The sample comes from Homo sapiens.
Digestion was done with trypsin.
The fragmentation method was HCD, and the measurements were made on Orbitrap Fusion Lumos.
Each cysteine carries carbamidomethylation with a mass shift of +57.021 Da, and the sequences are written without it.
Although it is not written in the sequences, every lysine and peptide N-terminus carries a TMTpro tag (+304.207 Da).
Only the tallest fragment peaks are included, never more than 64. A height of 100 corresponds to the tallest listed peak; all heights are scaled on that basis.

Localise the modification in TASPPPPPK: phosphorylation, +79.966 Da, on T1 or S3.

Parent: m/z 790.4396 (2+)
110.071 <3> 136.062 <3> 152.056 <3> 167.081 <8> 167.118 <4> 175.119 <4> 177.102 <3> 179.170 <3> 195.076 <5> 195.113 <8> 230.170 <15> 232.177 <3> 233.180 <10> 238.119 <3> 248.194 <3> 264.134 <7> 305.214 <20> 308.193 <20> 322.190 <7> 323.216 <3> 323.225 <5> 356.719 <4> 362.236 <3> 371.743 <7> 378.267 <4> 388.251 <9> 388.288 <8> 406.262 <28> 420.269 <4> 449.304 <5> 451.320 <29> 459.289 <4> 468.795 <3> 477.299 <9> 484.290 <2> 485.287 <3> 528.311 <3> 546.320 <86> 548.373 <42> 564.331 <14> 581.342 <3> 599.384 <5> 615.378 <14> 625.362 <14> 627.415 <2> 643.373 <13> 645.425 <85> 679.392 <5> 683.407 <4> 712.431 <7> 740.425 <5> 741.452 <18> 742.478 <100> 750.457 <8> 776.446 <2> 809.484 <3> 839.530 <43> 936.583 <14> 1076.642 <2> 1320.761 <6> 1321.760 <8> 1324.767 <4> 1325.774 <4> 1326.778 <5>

The evidence from b1 at 406.262 and b2 at 477.299 fits S3 and not T1. The site is S3, that is, TAS[Phospho]PPPPPK.

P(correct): 0.99
Ions assigned: PP-CO internal = 167.118 | PP internal = 195.113 | cleaved tag = 305.214 | y4²⁺ = 371.743 | a1 = 378.267 | b1 = 406.262 | y5²⁺ = 420.269 | a2 = 449.304 | y1 = 451.320 | b2-H2O = 459.289 | y6²⁺ = 468.795 | b2 = 477.299 | b3-H3PO4 = 546.320 | y2 = 548.373 | y3-H2O = 627.415 | b4-H3PO4 = 643.373 | y3 = 645.425 | b5-H3PO4 = 740.425 | precursor-H3PO4²⁺ = 741.452 | y4 = 742.478 | y5 = 839.530 | y6 = 936.583 | y8-H3PO4 = 1076.642